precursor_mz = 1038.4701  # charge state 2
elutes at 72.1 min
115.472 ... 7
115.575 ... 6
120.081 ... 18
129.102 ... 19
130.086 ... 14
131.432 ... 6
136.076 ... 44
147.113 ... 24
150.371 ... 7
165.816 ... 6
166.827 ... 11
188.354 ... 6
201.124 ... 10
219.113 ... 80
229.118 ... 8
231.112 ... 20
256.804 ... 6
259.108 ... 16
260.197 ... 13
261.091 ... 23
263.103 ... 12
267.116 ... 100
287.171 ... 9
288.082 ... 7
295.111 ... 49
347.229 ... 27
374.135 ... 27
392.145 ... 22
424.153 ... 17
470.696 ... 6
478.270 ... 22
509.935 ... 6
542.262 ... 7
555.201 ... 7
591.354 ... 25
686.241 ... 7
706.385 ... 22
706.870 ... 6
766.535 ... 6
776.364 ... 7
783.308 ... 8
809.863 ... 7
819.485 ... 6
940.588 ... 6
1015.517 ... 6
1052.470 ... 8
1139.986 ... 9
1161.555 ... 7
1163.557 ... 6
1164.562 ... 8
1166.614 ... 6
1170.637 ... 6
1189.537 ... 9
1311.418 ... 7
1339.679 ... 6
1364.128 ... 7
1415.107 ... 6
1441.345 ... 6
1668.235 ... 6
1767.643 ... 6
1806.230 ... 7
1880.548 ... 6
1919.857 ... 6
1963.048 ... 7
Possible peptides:
1. YMEFDLNGN(deam)GDIDIMSLK (95%)
Formula: C90H138N20O32S2
Matched intensity: 58%
From protein: Allograft inflammatory factor 1 (AIF1, P55008)
Neutral mass: 2074.926 Da
Order not shown by the fragments: Y1-M2, F4-N7, G8-I12
Fragment ions: 120.08 imm(F), 129.10 y1-H2O, 130.09 y1-NH3, 136.08 imm(Y), 147.11 y1, 201.12 SL internal, 229.12 DL internal, 260.20 y2, 261.09 ME internal, 263.10 FD internal, 267.12 a2, 288.08 N(deam)GD internal, 295.11 b2, 347.23 y3, 374.14 EFD-H2O internal, 392.15 EFD internal, 424.15 b3, 478.27 y4, 591.35 y5, 706.39 y6, 1163.56 y11, 1164.56 y11 13C

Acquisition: The sample is from Homo sapiens. Conditions of this sample: clinical group: histologically normal; time: adult; material: monocytes; extract: basic reversed-phase peptide fractionation; method: basic reversed-phase fractionation, LTQ Orbitrap Velos; fraction: 11. Protein digestion was performed with trypsin. The peptide ions were fragmented by HCD.